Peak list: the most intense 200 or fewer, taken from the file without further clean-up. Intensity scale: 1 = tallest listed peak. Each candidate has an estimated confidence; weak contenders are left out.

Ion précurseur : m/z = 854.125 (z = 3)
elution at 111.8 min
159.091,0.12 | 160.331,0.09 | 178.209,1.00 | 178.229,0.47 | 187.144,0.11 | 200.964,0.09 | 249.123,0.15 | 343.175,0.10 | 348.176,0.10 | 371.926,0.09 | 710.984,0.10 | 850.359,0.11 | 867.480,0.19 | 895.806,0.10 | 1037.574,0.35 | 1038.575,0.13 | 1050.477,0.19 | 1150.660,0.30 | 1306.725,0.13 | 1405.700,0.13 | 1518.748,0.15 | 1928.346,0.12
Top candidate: EFIGQQLILIIK(+114.04)SLDTSEEGGR (prob. 0.60)
Labelled peaks: a2 (249.12) | y8 (850.36) | y10 (1050.48) | y12 (1405.70) | y13 (1518.75)

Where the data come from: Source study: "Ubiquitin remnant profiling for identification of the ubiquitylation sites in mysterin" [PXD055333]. Source organism: Homo sapiens. Conditions of this sample: strain: HEK293T; material: cells; genotype: mysterin RING finger and RZ finger mutant (H4014N/H4509A) overexpression; extract: K-ε-GG ubiquitin remnant peptide enrichment. Proteolytic enzyme: trypsin. Fragment spectra were generated by HCD and measured on Orbitrap Fusion Lumos.